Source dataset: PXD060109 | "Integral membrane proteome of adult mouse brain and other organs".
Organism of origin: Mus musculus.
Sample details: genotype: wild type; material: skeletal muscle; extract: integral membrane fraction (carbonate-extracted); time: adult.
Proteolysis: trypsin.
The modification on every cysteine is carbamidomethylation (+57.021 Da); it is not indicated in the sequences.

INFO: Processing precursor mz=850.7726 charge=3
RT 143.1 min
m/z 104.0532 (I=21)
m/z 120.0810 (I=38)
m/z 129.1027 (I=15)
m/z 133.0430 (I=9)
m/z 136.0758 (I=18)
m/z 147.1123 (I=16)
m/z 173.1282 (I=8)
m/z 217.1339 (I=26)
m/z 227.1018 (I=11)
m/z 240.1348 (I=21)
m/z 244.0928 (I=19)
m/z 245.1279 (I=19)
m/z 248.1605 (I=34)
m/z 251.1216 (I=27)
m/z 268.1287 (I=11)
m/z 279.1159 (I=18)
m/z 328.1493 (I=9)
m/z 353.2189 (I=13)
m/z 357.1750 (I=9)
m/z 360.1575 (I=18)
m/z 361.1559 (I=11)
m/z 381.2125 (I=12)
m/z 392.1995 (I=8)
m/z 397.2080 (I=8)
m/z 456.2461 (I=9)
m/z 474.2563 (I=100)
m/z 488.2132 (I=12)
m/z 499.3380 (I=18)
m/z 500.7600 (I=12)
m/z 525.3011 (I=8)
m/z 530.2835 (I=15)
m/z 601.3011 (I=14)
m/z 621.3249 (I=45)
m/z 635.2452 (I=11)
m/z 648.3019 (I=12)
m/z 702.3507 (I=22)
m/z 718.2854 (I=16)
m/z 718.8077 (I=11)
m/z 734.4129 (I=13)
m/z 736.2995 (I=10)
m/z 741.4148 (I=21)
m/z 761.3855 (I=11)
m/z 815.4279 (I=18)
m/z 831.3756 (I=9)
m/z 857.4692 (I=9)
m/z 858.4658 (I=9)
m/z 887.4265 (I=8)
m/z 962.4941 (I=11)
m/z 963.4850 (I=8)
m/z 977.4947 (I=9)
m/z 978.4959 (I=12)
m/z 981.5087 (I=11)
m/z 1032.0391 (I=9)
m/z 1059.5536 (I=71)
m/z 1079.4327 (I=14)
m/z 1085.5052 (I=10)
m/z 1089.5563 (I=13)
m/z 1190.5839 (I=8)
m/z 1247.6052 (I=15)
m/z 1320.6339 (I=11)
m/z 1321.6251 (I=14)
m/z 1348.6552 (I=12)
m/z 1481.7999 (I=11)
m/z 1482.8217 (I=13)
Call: TSSCLVIGSLALTGMPFLTGFYSK
Confidence: firm, 99%
PTMs: only the fixed ones | Elemental formula: C116H184N26O34S2 | Theoretical neutral mass: 2549.2910 Da | Mass error: +2.0 ppm | Share of listed intensity explained: 34% | Observed mass: 2549.296 Da
Peak labels: 1059.5536 (y9); 120.0810 (Imm-F); 702.3507 (y6); 104.0532 (Imm-M); 136.0758 (Imm-Y); 815.4279 (y7); 147.1123 (y1); 129.1027 (y1-H2O); 1247.6052 (y11); 530.2835 (y9++); 601.3011 (y5); 1089.5563 (b11); 648.3019 (b6); 1348.6552 (y12); 361.1559 (int. SCL); 962.4941 (y8); 761.3855 (b7); 133.0430 (Imm-C(cam)); 397.2080 (y3); 887.4265 (b9-H2O); 1190.5839 (y10)